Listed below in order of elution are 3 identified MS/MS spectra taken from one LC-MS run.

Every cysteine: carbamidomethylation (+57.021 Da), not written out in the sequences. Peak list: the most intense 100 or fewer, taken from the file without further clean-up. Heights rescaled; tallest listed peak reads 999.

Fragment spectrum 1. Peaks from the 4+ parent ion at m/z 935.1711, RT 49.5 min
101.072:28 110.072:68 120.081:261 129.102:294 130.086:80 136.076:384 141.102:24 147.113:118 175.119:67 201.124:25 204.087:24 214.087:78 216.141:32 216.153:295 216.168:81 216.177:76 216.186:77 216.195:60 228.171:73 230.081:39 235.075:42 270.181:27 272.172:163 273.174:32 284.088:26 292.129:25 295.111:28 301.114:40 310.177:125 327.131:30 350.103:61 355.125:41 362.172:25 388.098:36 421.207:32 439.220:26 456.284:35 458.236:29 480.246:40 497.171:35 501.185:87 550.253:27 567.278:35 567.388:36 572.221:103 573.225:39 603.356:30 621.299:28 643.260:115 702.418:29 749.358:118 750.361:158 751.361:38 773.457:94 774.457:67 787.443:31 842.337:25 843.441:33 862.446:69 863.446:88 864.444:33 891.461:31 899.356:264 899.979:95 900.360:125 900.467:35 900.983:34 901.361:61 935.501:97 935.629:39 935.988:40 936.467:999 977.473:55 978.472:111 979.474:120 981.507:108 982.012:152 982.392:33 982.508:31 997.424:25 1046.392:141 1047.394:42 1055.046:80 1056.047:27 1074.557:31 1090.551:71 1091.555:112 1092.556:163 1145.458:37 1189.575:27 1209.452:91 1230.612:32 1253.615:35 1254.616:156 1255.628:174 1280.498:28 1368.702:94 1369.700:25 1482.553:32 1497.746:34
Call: VKLDFVAPATGAHNYTLYFM(+15.99)SDAYM(+15.99)GCDQEYK
Estimated confidence: very high
Runners-up: nothing close
Theoretical neutral mass: 3736.6524 Da; Species: Homo sapiens; Neutral mass: 3736.655 Da; Order not fixed by the main ion series: V1-K2, L3-D4, P8-T16, S21-D22, C27-D28
Labelled peaks: 147.113 = y1, 310.177 = y2, 439.220 = y3, 567.278 = y4, 842.337 = y6, 899.356 = y7, 1046.392 = y8, 1209.452 = y9, 1280.498 = y10, 1482.553 = y12, 228.171 = b2, 456.284 = b4, 603.356 = b5, 702.418 = b6, 773.457 = b7, 843.441 = b16^2, 899.979 = b17^2, 981.507 = b18^2, 1055.046 = b19^2, 129.102 = y1-H2O, 130.086 = y1-NH3, 421.207 = y3-H2O, 550.253 = y4-NH3, 982.392 = y8-CH4SO, 1145.458 = y9-CH4SO, 891.461 = b17-NH3^2, 350.103 = internal-M(+15.99)SD, 362.172 = internal-DFV, 497.171 = internal-FM(+15.99)SD, 101.072 = imm. Q, 110.072 = imm. H, 120.081 = imm. F, 136.076 = imm. Y, 774.457 = b7+i, 900.360 = y7+i, 901.361 = y7+2i, 982.012 = b18^2+i, 982.508 = b18^2+2i, 1047.394 = y8+i
Likely co-fragmented peptide: GNEAELYIDIGAYGEPR (2+, m/z 933.95): 175.119 = y1, 272.172 = y2, 301.114 = b3, 458.236 = y4, 621.299 = y5, 749.358 = y7, 862.446 = y8, 977.473 = y9, 1090.551 = y10, 1253.615 = y11

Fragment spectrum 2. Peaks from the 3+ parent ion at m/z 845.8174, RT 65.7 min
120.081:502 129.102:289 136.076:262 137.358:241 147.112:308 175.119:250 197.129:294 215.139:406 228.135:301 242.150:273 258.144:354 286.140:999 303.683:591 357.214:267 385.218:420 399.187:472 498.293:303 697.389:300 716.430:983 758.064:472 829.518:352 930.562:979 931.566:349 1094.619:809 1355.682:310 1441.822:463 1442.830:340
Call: VADVIAQVANLPVSDITISLIQQK
Estimated confidence: high
Runners-up: nothing close
Theoretical neutral mass: 2534.4320 Da; Species: Homo sapiens; Neutral mass: 2534.430 Da; Order not fixed by the main ion series: V1-D3, V4-I5, A6-Q7, V8-L11, P12-I16, S19-Q23
Labelled peaks: 147.112 = y1, 716.430 = y6, 829.518 = y7, 930.562 = y8, 1441.822 = y13, 286.140 = b3, 498.293 = b5, 697.389 = b7, 1094.619 = b11, 129.102 = y1-H2O, 385.218 = y3-H2O, 258.144 = a3, 197.129 = internal-PV, 215.139 = internal-IT, 228.135 = internal-QV, 242.150 = internal-IQ, 399.187 = internal-PVSD, 931.566 = y8+i, 1442.830 = y13+i

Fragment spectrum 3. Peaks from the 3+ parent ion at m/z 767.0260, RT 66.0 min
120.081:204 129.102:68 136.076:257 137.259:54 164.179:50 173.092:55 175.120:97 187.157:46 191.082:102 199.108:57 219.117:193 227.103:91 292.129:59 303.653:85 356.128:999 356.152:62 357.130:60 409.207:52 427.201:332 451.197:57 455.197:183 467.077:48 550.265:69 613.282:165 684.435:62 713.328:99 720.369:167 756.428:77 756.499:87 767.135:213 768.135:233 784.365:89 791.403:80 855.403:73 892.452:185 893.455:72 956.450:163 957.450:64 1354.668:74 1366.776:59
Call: (-17.03)-QPM(+15.99)VPESLADYITAAYVEM(+15.99)R
Estimated confidence: high
Runners-up: nothing close
Theoretical neutral mass: 2298.0548 Da; Species: Homo sapiens; Neutral mass: 2298.056 Da; Order not fixed by the main ion series: Q1-M3, P5-I12, E18-M19
Labelled peaks: 175.120 = y1, 451.197 = y3, 550.265 = y4, 713.328 = y5, 784.365 = y6, 855.403 = y7, 956.450 = y8, 356.128 = b3, 455.197 = b4, 720.369 = y6-CH4SO, 791.403 = y7-CH4SO, 892.452 = y8-CH4SO, 1354.668 = y12-CH4SO, 191.082 = b2-H2O, 292.129 = b3-CH4SO, 427.201 = a4, 173.092 = internal-TA, 199.108 = internal-PE-CO, 227.103 = internal-PE, 613.282 = internal-PESLAD, 136.076 = imm. Y, 357.130 = b3+i, 893.455 = y8-CH4SO+i, 957.450 = y8+i

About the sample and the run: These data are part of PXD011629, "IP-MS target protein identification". Conditions of this sample: material: SDS-PAGE gel band of immunoprecipitate; treatment: immunoprecipitation with monoclonal antibody; extract: antibody pull-down, in-gel digest. The protease here was trypsin. The experiment used HCD for fragmentation.